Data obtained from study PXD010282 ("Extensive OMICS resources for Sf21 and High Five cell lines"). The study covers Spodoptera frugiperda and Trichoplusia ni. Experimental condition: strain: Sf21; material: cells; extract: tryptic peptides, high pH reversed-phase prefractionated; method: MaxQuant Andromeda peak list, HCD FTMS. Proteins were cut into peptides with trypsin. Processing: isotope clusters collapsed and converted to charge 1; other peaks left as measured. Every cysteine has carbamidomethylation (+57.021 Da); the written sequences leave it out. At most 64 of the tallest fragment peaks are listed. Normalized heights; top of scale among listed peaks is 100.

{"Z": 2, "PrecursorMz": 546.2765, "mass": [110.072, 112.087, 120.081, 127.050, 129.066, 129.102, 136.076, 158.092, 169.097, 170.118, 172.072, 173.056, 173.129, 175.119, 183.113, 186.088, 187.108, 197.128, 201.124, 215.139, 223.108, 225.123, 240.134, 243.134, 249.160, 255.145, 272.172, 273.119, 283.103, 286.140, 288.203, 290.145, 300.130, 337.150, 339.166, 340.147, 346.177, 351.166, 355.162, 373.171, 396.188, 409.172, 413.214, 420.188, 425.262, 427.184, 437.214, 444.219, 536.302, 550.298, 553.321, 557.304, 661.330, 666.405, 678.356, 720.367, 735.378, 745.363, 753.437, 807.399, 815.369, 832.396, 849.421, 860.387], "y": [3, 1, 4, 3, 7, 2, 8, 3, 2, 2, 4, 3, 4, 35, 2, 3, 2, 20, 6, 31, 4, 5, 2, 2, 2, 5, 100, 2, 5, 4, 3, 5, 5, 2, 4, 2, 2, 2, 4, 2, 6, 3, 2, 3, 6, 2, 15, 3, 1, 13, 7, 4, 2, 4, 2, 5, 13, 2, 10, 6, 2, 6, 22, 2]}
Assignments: 175.12 -> y1 | 215.14 -> a2 | 849.42 -> y7 | 437.21 -> y3 | 550.30 -> y4 | 735.38 -> y6 | 832.40 -> y7-NH3 | 396.19 -> b4-H2O | 300.13 -> internal NGQ | 225.12 -> b2-H2O | 290.15 -> y2 | 339.17 -> b3-H2O | 120.08 -> F immonium | 420.19 -> y3-NH3 | 158.09 -> y1-NH3 | 678.36 -> y5 | 243.13 -> b2 | 661.33 -> y5-NH3 | 273.12 -> y2-NH3 | 340.15 -> b3-NH3 | 413.21 -> internal INGQ | 112.09 -> R-NH3 immonium
Ranking:
* EINGQIFDR, probability 99%
Modified residues: none | Error: -2.1 ppm | Explained intensity: 41%